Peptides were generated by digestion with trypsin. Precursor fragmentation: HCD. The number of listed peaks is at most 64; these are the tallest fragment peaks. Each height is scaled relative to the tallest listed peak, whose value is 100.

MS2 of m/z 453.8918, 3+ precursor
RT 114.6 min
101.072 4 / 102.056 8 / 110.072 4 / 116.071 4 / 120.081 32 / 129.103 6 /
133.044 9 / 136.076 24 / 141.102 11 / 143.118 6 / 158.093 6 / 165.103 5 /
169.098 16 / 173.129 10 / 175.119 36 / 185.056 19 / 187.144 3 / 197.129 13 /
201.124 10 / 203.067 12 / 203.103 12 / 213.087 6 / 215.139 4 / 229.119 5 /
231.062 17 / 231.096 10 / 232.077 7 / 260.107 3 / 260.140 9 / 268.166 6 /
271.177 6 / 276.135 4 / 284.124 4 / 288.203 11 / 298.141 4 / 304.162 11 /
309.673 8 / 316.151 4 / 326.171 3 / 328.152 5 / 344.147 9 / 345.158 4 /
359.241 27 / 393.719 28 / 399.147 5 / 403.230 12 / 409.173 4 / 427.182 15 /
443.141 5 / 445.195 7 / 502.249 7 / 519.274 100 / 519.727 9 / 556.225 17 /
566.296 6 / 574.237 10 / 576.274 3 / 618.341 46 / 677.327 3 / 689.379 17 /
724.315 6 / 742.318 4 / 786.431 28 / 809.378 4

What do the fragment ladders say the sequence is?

With a charge of 3+, the precursor at m/z 453.8918 amounts to 1358.654 Da as a neutral molecule.

The y ladder begins at 19.018 (water plus a proton) and is read from the C-terminus:
y1 175.119: +156.101 = R
y2 288.203: +113.084 = L/I
y3 359.241: +71.038 = A
y4 519.274: +160.033 = C(+57.02)
y5 618.341: +99.067 = V
y6 689.379: +71.038 = A
y7 786.431: +97.052 = P
Spacing between the final y ion and MH+: 573.23 = a gap that this step does not resolve

Reading from the N-terminal end, the b series starts at a proton (1.007):
b2 231.062: +230.055 = a gap consistent with D + D
b3 344.147: +113.085 = L/I
b4 445.195: +101.048 = T
b5 574.237: +129.042 = E

What the steps support is [gap 230.055]LTEPAVC[+57.0215]ALR; they leave the rest open. L is written for L/I.

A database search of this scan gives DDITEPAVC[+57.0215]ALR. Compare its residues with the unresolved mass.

DD accounts for the 230.055 gap (calc. 230.054).
Whole peptide: calculated 1358.650 Da, measured 1358.654.

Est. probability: 99%
Interpreted peaks:
immonium E 102.056
immonium C(cam) 133.044
PA-CO internal 141.102
y1-NH3 158.093
PA internal 169.098
y1 175.119
IT-CO internal 187.144
IT-H2O internal 197.129
DI-CO internal 201.124
a2 203.067
TE-CO internal 203.103
TE-H2O internal 213.087
IT internal 215.139
DI internal 229.119
b2 231.062
TE internal 231.096
C[+57.0215]A internal 232.077
VC[+57.0215] internal 260.107
y4 2+ 260.140
PAV internal 268.166
y2-NH3 271.177
y2 288.203
EPA internal 298.141
y5 2+ 309.673
a3 316.151
TEP internal 328.152
b3 344.147
C[+57.0215]AL internal 345.158
y3 359.241
y7 2+ 393.719
b4-H2O 427.182
b4 445.195
y4-NH3 502.249
y4 519.274
b5-H2O 556.225
b5 574.237
y5 618.341
y6 689.379
b7-H2O 724.315
y7 786.431